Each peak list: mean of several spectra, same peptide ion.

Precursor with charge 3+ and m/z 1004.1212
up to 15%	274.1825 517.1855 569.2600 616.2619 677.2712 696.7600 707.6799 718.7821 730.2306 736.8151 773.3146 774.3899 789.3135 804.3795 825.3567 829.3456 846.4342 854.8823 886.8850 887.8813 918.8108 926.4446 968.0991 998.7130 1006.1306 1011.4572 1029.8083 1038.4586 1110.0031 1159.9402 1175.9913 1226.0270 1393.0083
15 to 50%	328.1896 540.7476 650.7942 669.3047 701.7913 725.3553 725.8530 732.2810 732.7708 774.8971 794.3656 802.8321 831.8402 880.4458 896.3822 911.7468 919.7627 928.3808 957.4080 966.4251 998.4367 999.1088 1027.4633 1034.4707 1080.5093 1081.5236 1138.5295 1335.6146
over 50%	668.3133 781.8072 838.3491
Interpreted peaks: 838.3491: b16 2+; 781.8072: b15 2+; 668.3133: y12 2+; 732.2810: b14 2+; 1335.6146: y12; 966.4251: y8-NH3; 998.4367: prec-NH3 3+; 732.7708: b14 2+ isotope; 1080.5093: y9; 540.7476: y9 2+; 928.3808: b18-H2O 2+; 774.3899: y14 2+; 829.3456: b16-H2O 2+; 696.7600: b13 2+; 274.1825: y2; 886.8850: b17 2+; 1038.4586: y20-NH3 2+; 569.2600: y10 2+; 1175.9913: b22 2+
Leading candidate: TLDYAC(cam)GHGADC(cam)AAVLPTGPC(cam)YSPTTVR
Reliability: fairly high, 90%
Modifications: carbamidomethylation on C6, carbamidomethylation on C12 and carbamidomethylation on C21
Elemental formula: C127H196N36O43S3
Theoretical neutral mass: 3009.3419 Da
Matched intensity: 44%
Backbone bonds with an ion: 9 of 27

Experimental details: Taxonomy: Zea mays. Fragmentation was done with CID.